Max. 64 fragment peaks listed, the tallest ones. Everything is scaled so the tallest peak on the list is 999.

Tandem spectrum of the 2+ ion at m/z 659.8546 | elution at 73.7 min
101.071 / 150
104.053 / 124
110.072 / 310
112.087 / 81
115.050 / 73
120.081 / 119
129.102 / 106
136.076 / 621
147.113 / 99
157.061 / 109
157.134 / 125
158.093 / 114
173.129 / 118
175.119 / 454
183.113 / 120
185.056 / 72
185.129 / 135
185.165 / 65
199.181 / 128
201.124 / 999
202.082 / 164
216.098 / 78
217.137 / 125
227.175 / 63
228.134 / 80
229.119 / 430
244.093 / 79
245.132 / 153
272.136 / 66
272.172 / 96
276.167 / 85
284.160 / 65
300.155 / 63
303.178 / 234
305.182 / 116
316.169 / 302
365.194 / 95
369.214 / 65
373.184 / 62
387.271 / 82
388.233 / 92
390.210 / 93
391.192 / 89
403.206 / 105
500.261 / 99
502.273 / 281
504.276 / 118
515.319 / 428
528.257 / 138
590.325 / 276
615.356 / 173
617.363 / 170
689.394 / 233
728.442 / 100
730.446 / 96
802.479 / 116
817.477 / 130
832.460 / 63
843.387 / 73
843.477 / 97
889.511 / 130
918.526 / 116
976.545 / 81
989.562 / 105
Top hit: DLNSSLVSISQR, 0.50 or DINSSLVSISQR, 0.50
Observed mass: 1317.695 Da
Annotation (best match): 175.119 y1+ | 303.178 y2+ | 390.210 y3+ | 590.325 y5+ | 689.394 y6+ | 802.479 y7+ | 889.511 y8+ | 976.545 y9+ | 229.119 b2+ | 158.093 y1-NH3+ | 373.184 y3-NH3+ | 201.124 a2+ | 101.071 imm Q | 112.087 imm R-NH3

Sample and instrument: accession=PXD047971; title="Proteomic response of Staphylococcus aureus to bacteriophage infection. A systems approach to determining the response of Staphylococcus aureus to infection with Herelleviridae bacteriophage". The sample derives from Staphylococcus aureus. Recorded for this sample: strain: SA191REV (sequence type 239); material: cells; medium: LB. Digestion protease: trypsin. Instrument = Q Exactive HF.